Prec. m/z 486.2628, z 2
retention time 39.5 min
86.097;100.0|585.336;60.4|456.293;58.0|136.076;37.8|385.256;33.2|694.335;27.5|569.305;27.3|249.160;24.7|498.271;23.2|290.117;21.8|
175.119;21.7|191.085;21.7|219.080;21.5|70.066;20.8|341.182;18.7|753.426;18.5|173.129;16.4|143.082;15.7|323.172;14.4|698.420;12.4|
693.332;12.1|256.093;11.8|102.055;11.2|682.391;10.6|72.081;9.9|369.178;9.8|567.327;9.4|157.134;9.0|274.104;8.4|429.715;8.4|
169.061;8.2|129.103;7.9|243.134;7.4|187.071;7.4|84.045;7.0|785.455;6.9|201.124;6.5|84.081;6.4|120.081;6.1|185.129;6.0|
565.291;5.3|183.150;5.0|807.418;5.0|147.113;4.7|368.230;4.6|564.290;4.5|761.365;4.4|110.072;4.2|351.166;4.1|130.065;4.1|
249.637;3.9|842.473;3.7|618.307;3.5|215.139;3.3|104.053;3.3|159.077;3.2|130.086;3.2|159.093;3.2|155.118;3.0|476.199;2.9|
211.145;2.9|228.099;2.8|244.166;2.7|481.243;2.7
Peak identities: 175.119 = y1 +R, 385.256 = y3 +PI, 456.293 = y4 +A, 585.336 = y5 +E, 698.420 = y6 +L, 785.455 = y7 +S, 842.473 = y8 +G, 187.071 = b2 +EG, 274.104 = b3 +S, 368.230 = y3-NH3, 567.327 = y5-H2O, 169.061 = b2-H2O, 256.093 = b3-H2O, 369.178 = b4-H2O, 102.055 = a1, 159.077 = a2, 173.129 = int. SL-CO, 183.150 = int. PI-CO, 201.124 = int. SL, 211.145 = int. PI, 215.139 = int. LE-CO, 243.134 = int. LE, 70.066 = immonium P, 84.045 = immonium E-H2O, 86.097 = immonium L/I
Interpretation: EGSLEAPIR 99%
Modifications: none
Calculated monoisotopic mass: 970.5084 Da
Mass error: +2.8 ppm
Matched intensity: 51%
Backbone bonds with an ion: 7 of 8
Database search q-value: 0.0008
Stretches of unproven order: P7-I8

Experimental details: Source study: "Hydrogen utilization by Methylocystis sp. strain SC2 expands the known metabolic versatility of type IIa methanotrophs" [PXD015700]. The sample material stems from Methylocystis hydrogenophila. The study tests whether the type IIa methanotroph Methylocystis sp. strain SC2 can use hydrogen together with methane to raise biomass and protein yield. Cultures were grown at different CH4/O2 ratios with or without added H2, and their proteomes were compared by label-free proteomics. Experimental condition: strain: SC2; material: cells. Proteins were subjected to digestion with trypsin. These spectra were measured on Q Exactive.